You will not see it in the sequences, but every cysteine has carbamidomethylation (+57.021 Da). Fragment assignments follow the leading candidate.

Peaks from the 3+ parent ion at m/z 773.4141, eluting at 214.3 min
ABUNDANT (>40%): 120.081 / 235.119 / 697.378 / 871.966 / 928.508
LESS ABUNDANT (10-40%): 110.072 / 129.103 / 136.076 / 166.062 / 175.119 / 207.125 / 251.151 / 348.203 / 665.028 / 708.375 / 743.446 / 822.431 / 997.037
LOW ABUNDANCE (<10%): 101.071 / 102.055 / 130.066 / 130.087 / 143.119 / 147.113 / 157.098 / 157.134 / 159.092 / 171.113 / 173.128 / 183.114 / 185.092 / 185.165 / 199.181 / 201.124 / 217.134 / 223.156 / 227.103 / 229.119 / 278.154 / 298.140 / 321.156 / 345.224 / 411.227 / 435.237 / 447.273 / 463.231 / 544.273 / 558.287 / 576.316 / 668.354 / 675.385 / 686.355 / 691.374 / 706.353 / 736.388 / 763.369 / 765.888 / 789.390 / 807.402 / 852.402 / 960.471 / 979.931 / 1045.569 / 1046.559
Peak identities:
mz,ion
101.07,imm. Q
102.06,imm. E
110.07,imm. H
175.12,y1
201.12,a2
229.12,b2
345.22,y3
348.20,internal PHL
435.24,a4
447.27,internal PHLV
463.23,b4
576.32,b5
665.03,y17 3+
675.39,b6
697.38,y18 3+
708.38,y12 2+
743.45,y7
765.89,y13 2+
822.43,y14 2+
871.97,y15 2+
928.51,y16 2+
997.04,y17 2+
1045.57,y18 2+
Likeliest peptide: LDPHLVLDQLRCN(+0.98)GVLEGIR
Estimated confidence: fair, 80%
Other candidates: LDPHLVLDQ(+0.98)LRCNGVLEGIR (speculative, 15%)
Localization is not certain.
Measured neutral mass: 2317.220 Da

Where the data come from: Derived from Homo sapiens. Conditions of this sample: material: cells; extract: HLA class I bound peptides (immunoprecipitation); fraction: SCX fraction 3. How were the ions fragmented? By HCD.